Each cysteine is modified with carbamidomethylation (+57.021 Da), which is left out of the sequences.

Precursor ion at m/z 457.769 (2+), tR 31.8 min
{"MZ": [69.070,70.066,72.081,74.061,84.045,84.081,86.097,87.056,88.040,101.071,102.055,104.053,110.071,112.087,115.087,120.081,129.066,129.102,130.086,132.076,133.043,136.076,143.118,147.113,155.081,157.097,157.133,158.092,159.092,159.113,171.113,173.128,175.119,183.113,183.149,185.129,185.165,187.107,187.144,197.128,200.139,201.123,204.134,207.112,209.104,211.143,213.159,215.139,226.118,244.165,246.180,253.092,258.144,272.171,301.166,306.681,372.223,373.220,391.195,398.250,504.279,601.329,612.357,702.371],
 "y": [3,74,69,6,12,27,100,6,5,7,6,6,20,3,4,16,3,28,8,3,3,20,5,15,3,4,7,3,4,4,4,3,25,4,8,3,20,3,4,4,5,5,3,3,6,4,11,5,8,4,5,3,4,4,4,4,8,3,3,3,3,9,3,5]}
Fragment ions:
ion	m/z
y1	175.119
y3	391.195
y4	504.279
y5	601.329
y5^2	301.166
y6	702.371
b2	213.159
y1-NH3	158.092
a2	185.165
PL-CO internal	183.149
IT-CO internal	187.144
IT-H2O internal	197.128
PL internal	211.143
IT internal	215.139
P immonium	70.066
V immonium	72.081
T immonium	74.061
L/I immonium	86.097
D immonium	88.040
R-NH3 immonium	112.087
Rank 1: VITPLTDR (prob. 0.60)

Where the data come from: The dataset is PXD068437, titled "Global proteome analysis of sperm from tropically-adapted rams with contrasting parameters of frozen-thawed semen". This one is from Ovis aries. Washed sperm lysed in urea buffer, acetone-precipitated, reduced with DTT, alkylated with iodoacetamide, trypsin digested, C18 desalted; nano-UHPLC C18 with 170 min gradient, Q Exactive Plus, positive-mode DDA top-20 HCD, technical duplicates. Recorded for this sample: strain: hair sheep. Enzyme used for proteolysis: trypsin. The measurements were made on Q Exactive Plus.